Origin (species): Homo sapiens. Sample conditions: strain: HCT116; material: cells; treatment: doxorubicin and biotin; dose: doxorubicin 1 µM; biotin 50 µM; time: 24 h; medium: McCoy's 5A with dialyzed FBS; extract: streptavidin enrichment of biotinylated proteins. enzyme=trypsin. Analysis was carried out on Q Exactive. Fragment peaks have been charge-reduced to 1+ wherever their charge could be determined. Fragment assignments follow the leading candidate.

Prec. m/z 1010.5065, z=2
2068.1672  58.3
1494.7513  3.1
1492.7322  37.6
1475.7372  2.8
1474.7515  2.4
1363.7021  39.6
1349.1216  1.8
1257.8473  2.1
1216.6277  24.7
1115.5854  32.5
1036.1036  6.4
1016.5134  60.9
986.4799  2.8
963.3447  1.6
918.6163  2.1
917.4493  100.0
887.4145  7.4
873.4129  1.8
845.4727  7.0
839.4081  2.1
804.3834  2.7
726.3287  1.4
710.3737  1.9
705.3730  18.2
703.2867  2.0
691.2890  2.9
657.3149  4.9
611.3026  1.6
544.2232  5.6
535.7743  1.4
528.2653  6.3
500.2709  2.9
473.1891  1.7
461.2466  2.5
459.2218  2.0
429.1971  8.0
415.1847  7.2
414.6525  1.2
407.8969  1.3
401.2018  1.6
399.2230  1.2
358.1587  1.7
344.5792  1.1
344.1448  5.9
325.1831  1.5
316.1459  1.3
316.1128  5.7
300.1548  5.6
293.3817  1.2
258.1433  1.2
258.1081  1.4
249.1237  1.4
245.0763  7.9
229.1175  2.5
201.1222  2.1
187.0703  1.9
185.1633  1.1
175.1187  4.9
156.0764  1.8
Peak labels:
y1: 175.1187
int. AD: 187.0703
int. TV: 201.1222
int. EV: 229.1175
int. DE: 245.0763
int. FT: 249.1237
b3: 300.1548
int. ADE: 316.1128
int. DEV: 344.1448
int. EVE: 358.1587
a4: 401.2018
int. ADEV: 415.1847
b4: 429.1971
y4: 461.2466
int. DEVE: 473.1891
a5: 500.2709
b5: 528.2653
y6: 705.3730
b7: 804.3834
b8-H2O: 887.4145
y8: 917.4493
b9-H2O: 986.4799
y9: 1016.5134
y10: 1115.5854
y11: 1216.6277
y12: 1363.7021
y13: 1492.7322
Possible peptides:
1) IADEVEFTVVPDMLSAQR (prob. 99%)
Theoretical neutral mass: 2018.9983 Da
Cleavages seen: 11 of 17
Measured neutral mass: 2018.998 Da
Order not shown by the fragments: I1-D3, P11-D12, M13-L14, S15-Q17